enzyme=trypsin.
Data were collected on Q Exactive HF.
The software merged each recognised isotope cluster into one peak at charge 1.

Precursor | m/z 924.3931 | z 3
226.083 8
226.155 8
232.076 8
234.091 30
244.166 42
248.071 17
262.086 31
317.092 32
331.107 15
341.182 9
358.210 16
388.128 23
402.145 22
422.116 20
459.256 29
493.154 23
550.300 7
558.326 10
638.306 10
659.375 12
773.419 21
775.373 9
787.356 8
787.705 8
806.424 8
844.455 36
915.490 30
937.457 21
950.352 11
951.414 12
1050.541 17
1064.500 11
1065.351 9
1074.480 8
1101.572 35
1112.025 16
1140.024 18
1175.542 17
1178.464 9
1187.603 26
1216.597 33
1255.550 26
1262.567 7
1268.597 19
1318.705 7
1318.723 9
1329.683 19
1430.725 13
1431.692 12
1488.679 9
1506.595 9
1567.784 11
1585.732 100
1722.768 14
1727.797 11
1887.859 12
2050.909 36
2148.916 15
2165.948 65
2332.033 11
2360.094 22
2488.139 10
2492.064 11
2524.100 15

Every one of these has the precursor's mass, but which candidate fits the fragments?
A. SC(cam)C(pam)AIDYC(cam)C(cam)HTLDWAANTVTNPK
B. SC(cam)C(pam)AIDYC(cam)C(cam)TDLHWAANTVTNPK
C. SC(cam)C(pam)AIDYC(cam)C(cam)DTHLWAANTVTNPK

Option A. Number of matched b and y ions: 24 for A, 21 for B and 21 for C.

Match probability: 0.90
Annotation: y(2)-H2O (226.155), y(2) (244.166), b(2) (248.071), y(3)-NH3 (341.182), y(3) (358.210), b(3) (422.116), y(4) (459.256), b(4) (493.154), y(5) (558.326), y(6) (659.375), y(7) (773.419), y(8) (844.455), y(9) (915.490), y(18)-H2O++ (1074.480), y(10) (1101.572), y(19)++ (1140.024), y(20)++ (1175.542), y(11) (1216.597), y(21)++ (1262.567), y(12) (1329.683), y(13) (1430.725), y(14) (1567.784), y(15) (1727.797), y(16) (1887.859), y(17) (2050.909), y(18)-NH3 (2148.916), y(18) (2165.948), y(20)-H2O (2332.033), y(21) (2524.100)